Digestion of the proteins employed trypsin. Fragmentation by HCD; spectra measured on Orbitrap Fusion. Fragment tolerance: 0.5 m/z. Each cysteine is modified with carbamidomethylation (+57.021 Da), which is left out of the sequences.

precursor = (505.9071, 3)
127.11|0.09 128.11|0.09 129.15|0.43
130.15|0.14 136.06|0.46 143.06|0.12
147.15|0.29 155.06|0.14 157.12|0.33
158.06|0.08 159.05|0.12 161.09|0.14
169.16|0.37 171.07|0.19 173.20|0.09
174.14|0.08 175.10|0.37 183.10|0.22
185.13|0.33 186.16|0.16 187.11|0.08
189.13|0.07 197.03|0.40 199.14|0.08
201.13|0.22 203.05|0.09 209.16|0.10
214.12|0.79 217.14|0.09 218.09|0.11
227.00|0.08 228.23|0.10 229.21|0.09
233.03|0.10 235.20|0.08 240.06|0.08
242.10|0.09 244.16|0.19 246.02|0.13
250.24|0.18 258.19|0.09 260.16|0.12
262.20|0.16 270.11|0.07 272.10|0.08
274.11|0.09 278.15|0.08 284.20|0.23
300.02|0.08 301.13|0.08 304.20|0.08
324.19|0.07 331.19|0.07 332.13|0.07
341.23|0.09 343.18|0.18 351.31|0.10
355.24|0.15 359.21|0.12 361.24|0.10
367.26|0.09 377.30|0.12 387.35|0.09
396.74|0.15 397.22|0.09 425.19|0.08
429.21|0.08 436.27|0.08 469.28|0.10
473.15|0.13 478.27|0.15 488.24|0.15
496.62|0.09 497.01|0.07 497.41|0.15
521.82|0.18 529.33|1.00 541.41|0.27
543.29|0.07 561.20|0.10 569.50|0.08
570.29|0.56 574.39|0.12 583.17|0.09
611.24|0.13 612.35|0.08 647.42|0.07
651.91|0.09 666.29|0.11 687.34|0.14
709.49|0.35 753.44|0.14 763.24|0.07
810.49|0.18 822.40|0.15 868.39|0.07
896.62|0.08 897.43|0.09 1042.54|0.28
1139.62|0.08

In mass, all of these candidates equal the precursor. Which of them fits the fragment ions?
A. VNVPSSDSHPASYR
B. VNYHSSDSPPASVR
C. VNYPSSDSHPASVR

C; VNYPSSDSHPASVR.

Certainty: 0.99
Explained peaks: y5 (529.33); b2 (214.12); y11²⁺ (570.29); Imm-Y (136.06); b2-NH3 (197.03); y1 (175.10); y1-H2O (157.12); y10 (1042.54); y3-H2O (343.18); y10²⁺ (521.82); y9²⁺ (478.27); y7 (753.44); b3-H2O (359.21); y7²⁺ or b3 (377.30); y6 (666.29); y3 (361.24); b5 (561.20); y2 (274.11); y12²⁺ (651.91); y11 (1139.62); b7 (763.24); y8 (868.39)